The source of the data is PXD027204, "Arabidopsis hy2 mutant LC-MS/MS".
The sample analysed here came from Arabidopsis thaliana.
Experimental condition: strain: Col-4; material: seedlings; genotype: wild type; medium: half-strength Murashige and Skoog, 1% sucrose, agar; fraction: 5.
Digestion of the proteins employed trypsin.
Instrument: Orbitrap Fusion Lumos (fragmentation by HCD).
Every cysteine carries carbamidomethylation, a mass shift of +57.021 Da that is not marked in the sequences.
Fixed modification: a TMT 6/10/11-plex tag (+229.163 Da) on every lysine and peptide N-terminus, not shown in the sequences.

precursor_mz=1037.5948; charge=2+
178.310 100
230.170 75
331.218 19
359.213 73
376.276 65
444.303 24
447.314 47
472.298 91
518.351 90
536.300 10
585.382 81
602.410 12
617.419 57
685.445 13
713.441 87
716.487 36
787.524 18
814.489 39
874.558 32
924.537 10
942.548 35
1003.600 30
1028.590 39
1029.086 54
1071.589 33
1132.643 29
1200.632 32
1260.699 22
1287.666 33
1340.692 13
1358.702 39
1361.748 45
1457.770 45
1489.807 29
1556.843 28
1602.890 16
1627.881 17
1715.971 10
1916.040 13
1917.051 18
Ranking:
  ELLQTQEESAVVAAK: 99%
Modified residues: only the fixed ones; Chemical formula: C85[13C]8H158N20[15N]2O30; Monoisotopic mass: 2073.1723 Da; Precursor mass error: +1.3 ppm; Matched intensity: 90%; Backbone bonds with an ion: 14 of 14; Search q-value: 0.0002
Peak annotations: 230.170 is cleaved tag, 331.218 is a1, 359.213 is b1, 376.276 is y1, 444.303 is a2, 447.314 is y2, 472.298 is b2, 518.351 is y3, 585.382 is b3, 617.419 is y4, 685.445 is a4, 713.441 is b4, 716.487 is y5, 787.524 is y6, 814.489 is b5, 874.558 is y7, 924.537 is b6-H2O, 942.548 is b6, 1003.600 is y8, 1028.590 is precursor-H2O 2+, 1029.086 is precursor-NH3 2+, 1071.589 is b7, 1132.643 is y9, 1200.632 is b8, 1260.699 is y10, 1287.666 is b9, 1340.692 is b10-H2O, 1358.702 is b10, 1361.748 is y11, 1457.770 is b11, 1489.807 is y12, 1556.843 is b12, 1602.890 is y13, 1627.881 is b13, 1715.971 is y14